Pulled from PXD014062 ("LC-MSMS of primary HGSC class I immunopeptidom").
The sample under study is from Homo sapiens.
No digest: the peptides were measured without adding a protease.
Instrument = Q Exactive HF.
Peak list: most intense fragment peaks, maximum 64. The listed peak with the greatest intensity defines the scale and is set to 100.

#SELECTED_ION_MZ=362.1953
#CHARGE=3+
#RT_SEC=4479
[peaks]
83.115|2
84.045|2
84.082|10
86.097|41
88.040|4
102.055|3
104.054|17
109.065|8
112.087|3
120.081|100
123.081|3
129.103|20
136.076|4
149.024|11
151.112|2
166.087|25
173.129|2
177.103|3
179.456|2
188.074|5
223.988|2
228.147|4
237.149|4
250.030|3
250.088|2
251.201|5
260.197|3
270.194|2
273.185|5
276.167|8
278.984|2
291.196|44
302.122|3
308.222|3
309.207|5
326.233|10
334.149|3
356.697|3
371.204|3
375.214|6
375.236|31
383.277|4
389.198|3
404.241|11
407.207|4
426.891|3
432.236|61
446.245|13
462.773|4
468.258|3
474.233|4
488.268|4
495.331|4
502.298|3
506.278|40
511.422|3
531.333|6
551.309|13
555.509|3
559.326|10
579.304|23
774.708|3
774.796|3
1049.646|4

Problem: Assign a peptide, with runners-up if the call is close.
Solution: {"RAFGFMTRV": "98%"}

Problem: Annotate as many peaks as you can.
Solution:
Imm-M	104.054
Imm-R-NH3	112.087
Imm-F	120.081
b(2)	228.147
b(3)	375.214
y(3)	375.236
int. MTR	389.198
a(4)	404.241
b(4)	432.236
y(4)-H2O	488.268
y(4)	506.278
a(5)	551.309
b(5)	579.304

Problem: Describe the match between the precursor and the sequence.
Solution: The calculated value is m/z 362.1955, and the resulting error is -0.6 ppm.

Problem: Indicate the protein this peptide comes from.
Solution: Pterin-4-alpha-carbinolamine dehydratase (PCBD1, P61457), residues 45 to 53.

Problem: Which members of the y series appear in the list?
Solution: y3 and y4.

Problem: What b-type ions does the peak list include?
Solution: b2, b3, b4 and b5.